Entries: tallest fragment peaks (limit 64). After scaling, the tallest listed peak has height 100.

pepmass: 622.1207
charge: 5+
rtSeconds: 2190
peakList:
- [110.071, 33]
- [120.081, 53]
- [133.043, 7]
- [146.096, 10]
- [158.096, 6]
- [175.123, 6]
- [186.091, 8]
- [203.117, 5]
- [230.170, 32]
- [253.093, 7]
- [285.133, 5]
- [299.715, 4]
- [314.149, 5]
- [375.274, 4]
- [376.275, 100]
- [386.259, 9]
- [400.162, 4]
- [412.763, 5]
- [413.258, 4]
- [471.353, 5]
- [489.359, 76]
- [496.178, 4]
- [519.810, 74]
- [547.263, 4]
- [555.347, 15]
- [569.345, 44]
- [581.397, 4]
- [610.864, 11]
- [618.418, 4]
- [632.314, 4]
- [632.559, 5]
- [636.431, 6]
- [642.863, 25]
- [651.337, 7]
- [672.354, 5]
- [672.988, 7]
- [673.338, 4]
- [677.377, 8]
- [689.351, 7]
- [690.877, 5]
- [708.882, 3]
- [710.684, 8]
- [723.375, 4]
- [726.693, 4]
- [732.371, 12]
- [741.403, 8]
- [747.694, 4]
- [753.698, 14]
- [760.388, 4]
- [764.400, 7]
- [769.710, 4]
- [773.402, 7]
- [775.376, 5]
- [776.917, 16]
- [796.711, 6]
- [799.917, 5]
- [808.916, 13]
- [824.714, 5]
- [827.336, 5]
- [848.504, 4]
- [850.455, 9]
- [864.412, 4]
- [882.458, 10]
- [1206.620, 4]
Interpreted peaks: y1+ +K(tmt) = 376.28, y2+ +L = 489.36, y3+ +F = 636.43, y5+ +ET(-h2o) = 848.50, y8+ +DNE = 1206.62, b3++ +(tmt)-LVR = 299.72, b5++ +PE = 412.76, b7++ +VD = 519.81, b8++ +V = 569.35, b9++ +M(ox) = 642.86, b11++ +C(cam)T = 773.40, b12++ +A = 808.92, b13++ +F = 882.46, b16+++ +HDN = 710.68, b17+++ +E = 753.70, b18+++ +E = 796.71, y2-H2O+ = 471.35, y3-H2O+ = 618.42, b3-NH3+ = 581.40, b11-H2O++ = 764.40, b12-H2O++ = 799.92, internal-HD = 253.09, internal-FH = 285.13, internal-FHD = 400.16, internal-HDNE = 496.18, imm(H) = 110.07, imm(F) = 120.08, imm(C(cam)) = 133.04, whole tag = 230.17
Suggested sequence: (tmt)-LVRPEVDVM(ox)C(cam)TAFHDNEET(-h2o)FLK(tmt), 30%; or (tmt)-LVRPEVDVM(ox)C(cam)TAFHDNEE(-h2o)TFLK(tmt), 25%; or (tmt)-LVRPEVDVM(ox)C(cam)TAFHDNE(-h2o)ETFLK(tmt), 15%; or (tmt)-LVRPEVDVM(ox)C(cam)TAFHD(-h2o)NEETFLK(tmt), 15%
The doubt is over which residue is modified.
Species: Homo sapiens; Measured neutral mass: 3105.567 Da

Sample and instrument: Sample species: Homo sapiens. Sample details: material: vitreous humor. Cleaved with trypsin. Acquired on Orbitrap Exploris 480 with HCD.